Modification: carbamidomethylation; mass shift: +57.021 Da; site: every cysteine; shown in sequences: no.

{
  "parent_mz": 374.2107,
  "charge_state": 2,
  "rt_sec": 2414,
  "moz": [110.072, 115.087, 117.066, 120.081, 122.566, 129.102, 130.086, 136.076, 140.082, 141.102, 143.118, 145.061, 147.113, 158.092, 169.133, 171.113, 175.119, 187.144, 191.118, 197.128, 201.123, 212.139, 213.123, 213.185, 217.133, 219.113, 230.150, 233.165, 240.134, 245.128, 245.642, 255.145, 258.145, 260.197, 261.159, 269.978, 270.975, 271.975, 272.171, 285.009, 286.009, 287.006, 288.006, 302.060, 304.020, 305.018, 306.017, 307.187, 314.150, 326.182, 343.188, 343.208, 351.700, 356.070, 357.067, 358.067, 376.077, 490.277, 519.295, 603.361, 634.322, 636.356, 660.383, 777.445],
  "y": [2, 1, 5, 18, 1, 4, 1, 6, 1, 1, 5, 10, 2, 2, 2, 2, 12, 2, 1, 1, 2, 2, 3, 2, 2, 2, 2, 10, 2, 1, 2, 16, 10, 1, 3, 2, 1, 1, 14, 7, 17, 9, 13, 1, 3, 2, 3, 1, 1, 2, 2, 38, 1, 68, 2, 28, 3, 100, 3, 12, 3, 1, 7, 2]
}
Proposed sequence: SGLFAPR (confidence 0.99)
PTMs: none
Calculated monoisotopic mass: 746.4075 Da
Error: -0.9 ppm
Share of listed intensity explained: 56%
Backbone bonds with an ion: 6 of 6
Protein match: Sulfide:quinone oxidoreductase, mitochondrial (A0A0F7SFF2)
Location: 429-435
Protein's organism: Phaffia rhodozyma
Peaks accounted for: a2+ = 117.066, imm(F) = 120.081, int GL-CO = 143.118, b2+ = 145.061, y1-NH3+ = 158.092, int GL = 171.113, y1+ = 175.119, int FA-CO = 191.118, int FA = 219.113, a3+ = 230.150, int LF-CO = 233.165, b3-H2O+ = 240.134, y4++ = 245.642, y2-NH3+ = 255.145, b3+ = 258.145, int LF = 261.159, y2+ = 272.171, y3-NH3+ = 326.182, y3+ = 343.208, y4+ = 490.277, y5+ = 603.361, y6+ = 660.383

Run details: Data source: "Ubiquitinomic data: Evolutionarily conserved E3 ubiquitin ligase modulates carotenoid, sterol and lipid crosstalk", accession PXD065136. Species of origin: Phaffia rhodozyma. The study asks how the E3 ubiquitin ligase PTR1 regulates carotenoid, sterol and lipid metabolism in the astaxanthin-producing yeast Xanthophyllomyces dendrorhous. Ubiquitinated peptides from wild-type strain CBS 6938 cells were compared with those from a PTR1-disrupted mutant. Recorded for this sample: strain: CBS 6938; genotype: wild type; material: cells; time: 12 h culture; extract: K-ε-GG ubiquitin remnant peptide enrichment. Digest: trypsin. MS2 spectra: HCD, acquired on Q Exactive HF-X.